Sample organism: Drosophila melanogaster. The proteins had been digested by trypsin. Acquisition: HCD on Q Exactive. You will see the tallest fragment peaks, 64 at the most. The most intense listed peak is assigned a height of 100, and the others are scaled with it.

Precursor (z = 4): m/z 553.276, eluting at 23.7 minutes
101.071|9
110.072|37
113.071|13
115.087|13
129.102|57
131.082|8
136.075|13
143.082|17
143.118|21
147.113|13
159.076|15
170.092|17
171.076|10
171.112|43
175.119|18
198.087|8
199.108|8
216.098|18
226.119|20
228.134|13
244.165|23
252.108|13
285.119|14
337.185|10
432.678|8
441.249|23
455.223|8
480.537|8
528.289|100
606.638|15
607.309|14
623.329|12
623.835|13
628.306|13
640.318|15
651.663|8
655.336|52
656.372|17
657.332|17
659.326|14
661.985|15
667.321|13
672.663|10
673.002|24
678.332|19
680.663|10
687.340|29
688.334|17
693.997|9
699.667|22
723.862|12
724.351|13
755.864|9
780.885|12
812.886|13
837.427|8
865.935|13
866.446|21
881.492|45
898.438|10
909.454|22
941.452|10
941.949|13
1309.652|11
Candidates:
1) IGGTSGINHPM[Oxidation]TM[Oxidation]PQKPQQR, probability 0.99
Modifications: oxidation on M11 and oxidation on M13
Explained intensity: 50%
Explained peaks: 101.071 is immonium Q; 110.072 is immonium H; 143.118 is a(2); 171.112 is b(2); 175.119 is y(1); 198.087 is int. GGT-H2O; 216.098 is int. GGT; 228.134 is b(3); 441.249 is y(7)^2; 455.223 is b(6)-H2O; 528.289 is y(4); 655.336 is y(11)-CH4SO^2; 678.332 is y(11)-H2O^2; 680.663 is y(18)^3; 687.340 is y(11)^2; 699.667 is y(19)^3; 723.862 is y(12)-CH4SO^2; 755.864 is y(12)^2; 780.885 is y(13)-CH4SO^2; 812.886 is y(13)^2; 837.427 is b(9); 881.492 is y(7); 909.454 is y(16)-CH4SO^2; 941.452 is y(16)^2; 941.949 is y(16)^2 iso1